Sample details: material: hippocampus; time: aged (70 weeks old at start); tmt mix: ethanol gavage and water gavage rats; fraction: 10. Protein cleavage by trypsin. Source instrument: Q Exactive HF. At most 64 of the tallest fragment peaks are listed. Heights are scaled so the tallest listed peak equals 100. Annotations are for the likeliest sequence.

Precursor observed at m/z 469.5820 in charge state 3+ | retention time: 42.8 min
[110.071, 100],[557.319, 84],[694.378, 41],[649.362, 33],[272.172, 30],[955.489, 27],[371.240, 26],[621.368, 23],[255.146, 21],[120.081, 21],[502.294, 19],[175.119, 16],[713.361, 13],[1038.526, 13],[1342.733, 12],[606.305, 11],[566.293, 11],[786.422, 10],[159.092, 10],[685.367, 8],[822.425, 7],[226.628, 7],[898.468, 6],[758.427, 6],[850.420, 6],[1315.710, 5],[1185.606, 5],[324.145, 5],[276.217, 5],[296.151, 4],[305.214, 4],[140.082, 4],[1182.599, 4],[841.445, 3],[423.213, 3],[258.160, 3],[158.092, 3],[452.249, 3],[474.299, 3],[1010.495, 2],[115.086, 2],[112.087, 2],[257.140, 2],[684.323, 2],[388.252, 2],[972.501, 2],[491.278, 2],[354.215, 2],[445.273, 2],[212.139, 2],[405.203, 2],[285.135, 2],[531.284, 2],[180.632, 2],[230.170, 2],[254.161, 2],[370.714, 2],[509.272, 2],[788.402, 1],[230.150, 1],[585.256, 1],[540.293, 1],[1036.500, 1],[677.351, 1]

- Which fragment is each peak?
  y1 (175.119), y2 (272.172), y3 (371.240), y4 (557.319), y5 (694.378), y6 (841.445), y7 (898.468), y8 (955.489), b1 (452.249), b2 (509.272), b3 (566.293), b4 (713.361), b5 (850.420), b6 (1036.500), y1-NH3 (158.092), y2-H2O (254.161), y2-NH3 (255.146), y3-NH3 (354.215), y4-NH3 (540.293), y5-NH3 (677.351), b2-CH4SO (445.273), b3-CH4SO (502.294), b4-CH4SO (649.362), b5-CH4SO (786.422), b6-CH4SO (972.501), a4 (685.367), a5 (822.425), int FH-CO (257.140), int FH (285.135), int HW-CO (296.151), int HW (324.145), int HWV (423.213), imm. H (110.071), imm. R-NH3 (112.087), imm. F (120.081), imm. W (159.092), intact tag (305.214)

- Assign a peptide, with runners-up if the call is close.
  [TMTpro]-M[Oxidation]GGFHWVPR
Confidence in the match: 99%
Competing matches: none found

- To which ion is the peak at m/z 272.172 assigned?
  The peak at m/z 272.172 is assigned to y2, which represents the last 2 residues (PR), charge 1+.

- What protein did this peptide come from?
  Transcription elongation factor A like 5 (Tceal5, M0RDJ7), residues 193 to 201; the same sequence is also encoded elsewhere (other genes: 1).

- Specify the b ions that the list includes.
  b1, b2, b3, b4, b5 and b6.

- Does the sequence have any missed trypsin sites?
  None present.